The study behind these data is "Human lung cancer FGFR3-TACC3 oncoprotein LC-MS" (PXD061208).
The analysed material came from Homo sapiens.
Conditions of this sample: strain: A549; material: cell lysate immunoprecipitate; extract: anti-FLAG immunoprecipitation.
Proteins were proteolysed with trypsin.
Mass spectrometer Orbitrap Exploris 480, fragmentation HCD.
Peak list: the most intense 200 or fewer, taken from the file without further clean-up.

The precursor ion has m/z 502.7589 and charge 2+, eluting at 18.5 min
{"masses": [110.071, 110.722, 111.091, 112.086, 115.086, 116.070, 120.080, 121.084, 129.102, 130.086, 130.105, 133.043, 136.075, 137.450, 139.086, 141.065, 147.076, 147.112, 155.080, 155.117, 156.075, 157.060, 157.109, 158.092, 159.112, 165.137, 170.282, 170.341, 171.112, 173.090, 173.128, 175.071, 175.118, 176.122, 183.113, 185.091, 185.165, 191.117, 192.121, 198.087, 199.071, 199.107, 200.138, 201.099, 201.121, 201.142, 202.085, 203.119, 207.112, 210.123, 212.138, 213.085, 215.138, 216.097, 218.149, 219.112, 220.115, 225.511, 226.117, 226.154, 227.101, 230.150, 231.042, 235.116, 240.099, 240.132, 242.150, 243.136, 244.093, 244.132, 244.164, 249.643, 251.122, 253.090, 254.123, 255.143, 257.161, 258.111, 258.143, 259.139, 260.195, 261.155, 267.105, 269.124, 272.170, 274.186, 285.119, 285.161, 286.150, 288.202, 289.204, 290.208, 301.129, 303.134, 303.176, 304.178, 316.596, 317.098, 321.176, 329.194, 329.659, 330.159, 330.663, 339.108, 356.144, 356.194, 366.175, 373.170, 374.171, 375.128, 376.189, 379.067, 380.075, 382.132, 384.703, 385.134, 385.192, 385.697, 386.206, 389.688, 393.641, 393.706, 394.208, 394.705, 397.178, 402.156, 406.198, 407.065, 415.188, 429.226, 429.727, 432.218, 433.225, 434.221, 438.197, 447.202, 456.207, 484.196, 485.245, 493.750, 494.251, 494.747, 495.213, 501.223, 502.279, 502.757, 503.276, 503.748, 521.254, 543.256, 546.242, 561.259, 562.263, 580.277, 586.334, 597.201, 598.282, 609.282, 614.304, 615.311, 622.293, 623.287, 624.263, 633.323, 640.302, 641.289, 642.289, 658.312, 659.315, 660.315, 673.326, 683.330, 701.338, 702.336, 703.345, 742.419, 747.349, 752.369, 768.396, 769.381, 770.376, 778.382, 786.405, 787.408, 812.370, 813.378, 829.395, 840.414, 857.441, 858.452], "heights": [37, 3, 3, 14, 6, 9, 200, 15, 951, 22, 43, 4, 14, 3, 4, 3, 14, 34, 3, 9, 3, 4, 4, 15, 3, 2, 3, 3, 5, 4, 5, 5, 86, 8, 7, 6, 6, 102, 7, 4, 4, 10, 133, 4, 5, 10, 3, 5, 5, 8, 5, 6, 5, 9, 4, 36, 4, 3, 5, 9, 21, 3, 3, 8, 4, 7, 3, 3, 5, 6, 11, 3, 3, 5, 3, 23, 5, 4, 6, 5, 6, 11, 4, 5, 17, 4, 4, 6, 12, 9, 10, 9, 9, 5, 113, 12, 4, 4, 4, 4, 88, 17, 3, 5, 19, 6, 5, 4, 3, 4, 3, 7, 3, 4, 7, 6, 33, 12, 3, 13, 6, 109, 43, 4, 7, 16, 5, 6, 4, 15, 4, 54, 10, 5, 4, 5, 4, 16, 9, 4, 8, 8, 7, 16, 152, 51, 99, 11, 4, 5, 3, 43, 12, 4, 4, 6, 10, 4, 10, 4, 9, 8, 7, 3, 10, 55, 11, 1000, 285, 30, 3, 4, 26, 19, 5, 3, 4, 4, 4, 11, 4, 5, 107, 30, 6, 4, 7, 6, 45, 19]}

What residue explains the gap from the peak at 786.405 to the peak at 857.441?
Gap: 71.036 | Match: alanine (A) | Residue mass: 71.037

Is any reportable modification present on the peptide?
None to report.

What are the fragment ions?
y1 = 175.118, y2 = 303.176, y3 = 432.218, y4 = 561.259, y5 = 658.312, y5^2 = 329.659, y6 = 786.405, y6^2 = 393.706, y7 = 857.441, y7^2 = 429.226, b2 = 219.112, y1-18 = 157.109, y1-17 = 158.092, y2-17 = 286.150, y3-17 = 415.188, y5-18 = 640.302, y5-17 = 641.289, y6-18 = 768.396, y6-17 = 769.381, y6-18^2 = 384.703, y6-17^2 = 385.192, y7-17 = 840.414, b2-18 = 201.099, b3-18 = 329.194, a2 = 191.117, precursor-18^2 = 493.750, precursor^2 = 502.757, PE-28 internal = 199.107, AK internal = 200.138, KP internal = 226.154, PE internal = 227.101, PEE internal = 356.144, Imm-R-17 = 112.086, Imm-F = 120.080, Imm-F isotope = 121.084, y1 isotope = 176.122, a2 isotope = 192.121, AK internal isotope = 201.142, b2 isotope = 220.115, y2 isotope = 304.178, y5^2 isotope = 330.159, y5^2 2nd isotope = 330.663, y6-17^2 isotope = 385.697, y6^2 isotope = 394.208, y7^2 isotope = 429.727, y3 isotope = 433.225, y4 isotope = 562.263, y5-17 isotope = 642.289, y5 isotope = 659.315, y5 2nd isotope = 660.315, y6 isotope = 787.408, y7 isotope = 858.452

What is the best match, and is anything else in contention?
FAKPEEQR 99%